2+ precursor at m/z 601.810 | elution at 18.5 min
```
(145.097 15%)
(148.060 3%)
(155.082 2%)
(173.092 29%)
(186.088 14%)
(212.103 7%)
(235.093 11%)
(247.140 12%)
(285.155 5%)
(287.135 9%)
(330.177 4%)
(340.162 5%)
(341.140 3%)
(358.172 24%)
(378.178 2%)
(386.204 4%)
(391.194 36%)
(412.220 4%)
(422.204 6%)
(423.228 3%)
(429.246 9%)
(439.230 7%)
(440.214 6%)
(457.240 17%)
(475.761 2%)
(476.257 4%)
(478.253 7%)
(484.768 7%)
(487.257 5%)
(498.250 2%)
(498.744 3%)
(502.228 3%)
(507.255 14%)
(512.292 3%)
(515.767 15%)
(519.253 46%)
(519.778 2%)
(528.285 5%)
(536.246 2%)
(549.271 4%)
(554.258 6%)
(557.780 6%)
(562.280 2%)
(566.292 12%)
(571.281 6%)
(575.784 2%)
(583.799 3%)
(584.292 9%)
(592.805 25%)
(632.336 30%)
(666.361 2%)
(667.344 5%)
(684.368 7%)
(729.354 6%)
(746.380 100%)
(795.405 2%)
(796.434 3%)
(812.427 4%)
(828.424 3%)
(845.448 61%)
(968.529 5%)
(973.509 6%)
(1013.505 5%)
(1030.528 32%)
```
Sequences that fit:
1. ATGQVNLQRSE, 99%
PTMs: none
Elemental formula: C48H83N17O19
Calculated monoisotopic mass: 1201.6051 Da
Intensity explained: 91%
Neutral mass: 1201.605 Da
Residues the ladder does not order: none
Fragment matches:
mz,ion
145.10,a2
148.06,y1
155.08,b2-18
173.09,b2
186.09,int. GQ
212.10,b3-18
235.09,y2
285.16,int. GQV
287.14,int. TGQ
330.18,a4
340.16,b4-18
358.17,b4
386.20,int. TGQV
391.19,y3
423.23,y7^2
429.25,a5
439.23,b5-18
440.21,b5-17
457.24,b5
475.76,b9-18^2
476.26,b9-17^2
478.25,y8-18^2
484.77,b9^2
487.26,y8^2
502.23,y4-17
507.26,y9-17^2
512.29,int. NLQR
515.77,y9^2
519.25,y4
528.29,b10^2
554.26,b6-17
557.78,y10-17^2
566.29,y10^2
571.28,b6
592.81,parent-18^2
632.34,y5
666.36,b7-18
667.34,b7-17
684.37,b7
729.35,y6-17
746.38,y6
795.41,b8-17
812.43,b8
828.42,y7-17
845.45,y7
968.53,b9
973.51,y8
1013.51,y9-17
1030.53,y9

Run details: Conditions of this sample: run type: standard. Fragmentation = HCD. Origin: chemical peptide synthesis.